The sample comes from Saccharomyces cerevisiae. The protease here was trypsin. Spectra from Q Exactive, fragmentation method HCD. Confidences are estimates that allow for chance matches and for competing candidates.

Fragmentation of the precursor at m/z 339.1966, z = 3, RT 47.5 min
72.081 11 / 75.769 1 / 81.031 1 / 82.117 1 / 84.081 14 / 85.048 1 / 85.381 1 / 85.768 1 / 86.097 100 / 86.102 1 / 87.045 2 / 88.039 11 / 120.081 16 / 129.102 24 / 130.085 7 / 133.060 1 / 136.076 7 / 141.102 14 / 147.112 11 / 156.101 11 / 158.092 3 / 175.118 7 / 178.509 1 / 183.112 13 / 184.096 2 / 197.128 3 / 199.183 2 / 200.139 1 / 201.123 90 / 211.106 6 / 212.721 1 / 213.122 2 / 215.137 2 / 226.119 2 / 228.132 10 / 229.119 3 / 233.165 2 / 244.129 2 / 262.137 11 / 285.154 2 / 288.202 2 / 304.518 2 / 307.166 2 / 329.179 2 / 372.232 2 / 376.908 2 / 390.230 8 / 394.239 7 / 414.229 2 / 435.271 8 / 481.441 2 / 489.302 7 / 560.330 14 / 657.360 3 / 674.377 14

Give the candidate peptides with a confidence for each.
1) DILNAVKDK: very high

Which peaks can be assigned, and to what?
147.112 -> y1 +K, 262.137 -> y2 +D, 390.230 -> y3 +K, 489.302 -> y4 +V, 560.330 -> y5 +A, 674.377 -> y6 +N, 394.239 -> y7++ +L, 229.119 -> b2 +DI, 129.102 -> y1-H2O, 130.085 -> y1-NH3, 244.129 -> y2-H2O, 657.360 -> y6-NH3, 329.179 -> y6-NH3++, 211.106 -> b2-H2O, 88.039 -> a1, 201.123 -> a2, 200.139 -> LN-CO internal, 228.132 -> LN internal, 285.154 -> NAV internal, 414.229 -> AVKD internal, 72.081 -> Imm-V, 84.081 -> Imm-K-NH3, 86.097 -> Imm-L/I